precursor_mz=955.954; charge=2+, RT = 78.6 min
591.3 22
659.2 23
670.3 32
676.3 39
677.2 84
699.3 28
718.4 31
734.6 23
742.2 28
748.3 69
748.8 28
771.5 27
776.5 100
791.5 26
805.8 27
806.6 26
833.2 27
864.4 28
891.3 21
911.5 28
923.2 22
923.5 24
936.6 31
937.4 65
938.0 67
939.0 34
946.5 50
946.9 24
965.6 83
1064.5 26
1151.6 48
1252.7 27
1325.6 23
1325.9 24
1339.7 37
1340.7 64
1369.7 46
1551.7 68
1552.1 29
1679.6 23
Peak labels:
659.2  b7
670.3  y12^2+
742.2  b8-18
776.5  y14^2+
864.4  y7
946.5  b10
946.9  parent-18^2+
965.6  y8
1064.5  y9
1151.6  y10
1252.7  y11
1339.7  y12
1551.7  y14
1679.6  b16 or y15
Leading candidate: SSGQPDSTSVTQDYLLGR (0.90)
PTMs: none
Elemental formula: C79H127N23O32
Calculated mass: 1909.9017 Da
Explained intensity: 39%
Bond coverage: 7 of 17
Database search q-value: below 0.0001
Species: Prymnesium parvum
Neutral mass: 1909.893 Da

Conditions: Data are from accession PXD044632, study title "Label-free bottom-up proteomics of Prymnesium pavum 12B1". The sample is from Prymnesium parvum. Sample conditions: strain: 12B1; material: lyophilized cell pellet; extract: tryptic peptides (urea/SDS lysate). Enzymatic digestion was performed using trypsin. Spectra were recorded on Orbitrap Fusion using CID fragmentation. Fragment m/z values are accurate only to about 0.5.